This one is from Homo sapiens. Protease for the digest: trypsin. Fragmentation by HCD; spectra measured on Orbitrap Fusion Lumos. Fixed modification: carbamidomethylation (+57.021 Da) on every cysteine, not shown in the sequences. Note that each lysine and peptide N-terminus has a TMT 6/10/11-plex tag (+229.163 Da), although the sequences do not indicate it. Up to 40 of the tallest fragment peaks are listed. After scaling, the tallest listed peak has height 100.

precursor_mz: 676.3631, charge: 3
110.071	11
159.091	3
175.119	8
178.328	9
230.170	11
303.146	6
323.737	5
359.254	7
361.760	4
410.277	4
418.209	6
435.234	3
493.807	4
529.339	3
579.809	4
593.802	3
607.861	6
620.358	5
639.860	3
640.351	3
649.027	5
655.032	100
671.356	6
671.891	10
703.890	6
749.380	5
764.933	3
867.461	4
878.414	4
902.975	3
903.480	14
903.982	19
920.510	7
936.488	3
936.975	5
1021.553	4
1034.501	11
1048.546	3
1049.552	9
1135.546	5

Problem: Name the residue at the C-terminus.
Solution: That is arginine (R).

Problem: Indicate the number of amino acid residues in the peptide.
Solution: 13 residues.

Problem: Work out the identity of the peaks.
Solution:
m/z 159.091: imm(W)
m/z 175.119: y1
m/z 230.170: intact tag
m/z 418.209: y3-17
m/z 435.234: y3
m/z 639.860: b8^2
m/z 655.032: precursor-64^3
m/z 703.890: b9^2
m/z 749.380: y5
m/z 878.414: y6
m/z 1034.501: y8
m/z 1135.546: y9

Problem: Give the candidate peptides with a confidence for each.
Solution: SKAM[Oxidation]TGVEQWPYR, 0.99

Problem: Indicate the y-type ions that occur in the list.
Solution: y1, y3, y5, y6, y8 and y9.

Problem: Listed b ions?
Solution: b8 and b9.

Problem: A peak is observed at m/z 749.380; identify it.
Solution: mz=749.380; ion=y5; description=the last 5 residues (QWPYR), charge 1+